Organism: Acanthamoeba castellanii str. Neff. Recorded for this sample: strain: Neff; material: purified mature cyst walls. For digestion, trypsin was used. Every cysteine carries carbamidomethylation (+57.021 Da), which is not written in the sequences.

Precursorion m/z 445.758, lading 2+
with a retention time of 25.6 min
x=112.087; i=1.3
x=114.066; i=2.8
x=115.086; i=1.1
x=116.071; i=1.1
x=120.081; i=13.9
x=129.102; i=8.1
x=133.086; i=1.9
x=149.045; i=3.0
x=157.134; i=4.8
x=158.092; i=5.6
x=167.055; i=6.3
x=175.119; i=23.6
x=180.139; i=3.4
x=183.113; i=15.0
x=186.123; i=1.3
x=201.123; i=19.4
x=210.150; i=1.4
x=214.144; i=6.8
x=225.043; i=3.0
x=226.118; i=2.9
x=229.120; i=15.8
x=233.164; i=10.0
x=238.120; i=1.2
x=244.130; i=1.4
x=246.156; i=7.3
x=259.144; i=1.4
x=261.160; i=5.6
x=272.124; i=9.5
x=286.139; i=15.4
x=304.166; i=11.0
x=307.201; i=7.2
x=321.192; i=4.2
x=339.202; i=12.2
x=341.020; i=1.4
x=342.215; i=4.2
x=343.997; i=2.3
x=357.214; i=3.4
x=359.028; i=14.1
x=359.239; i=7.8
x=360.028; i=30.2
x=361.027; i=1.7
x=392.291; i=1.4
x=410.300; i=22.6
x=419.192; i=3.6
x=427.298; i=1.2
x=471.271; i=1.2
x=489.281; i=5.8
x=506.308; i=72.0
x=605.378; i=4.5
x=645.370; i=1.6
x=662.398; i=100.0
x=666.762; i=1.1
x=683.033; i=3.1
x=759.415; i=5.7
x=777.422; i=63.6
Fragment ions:
| m/z | ion |
|---|---|
| 662.398 | y6 |
| 506.308 | y4 |
| 777.422 | y7 |
| 175.119 | y1 |
| 201.123 | a2 |
| 229.120 | b2 |
| 286.139 | b3 |
| 120.081 | immonium F |
| 304.166 | internal GVF |
| 233.164 | internal FI-CO |
| 272.124 | internal DGV |
| 359.239 | y3 |
| 246.156 | y2 |
| 489.281 | y4-NH3 |
| 759.415 | y7-H2O |
| 158.092 | y1-NH3 |
| 261.160 | internal FI |
| 605.378 | y5 |
| 342.215 | y3-NH3 |
| 419.192 | internal DGVF |
| 112.087 | immonium R-NH3 |
Rank 1: LDGVFIAR
Confidence: secure
Alternatives: nothing close
Molecular formula: C41H67N11O11
Calculated monoisotopic mass: 889.5022 Da
Bonds covered: 7 of 7
Protein: rRNA 2'-O-methyltransferase fibrillarin (ACA1_025690, L8GIQ2)
Location: 80-87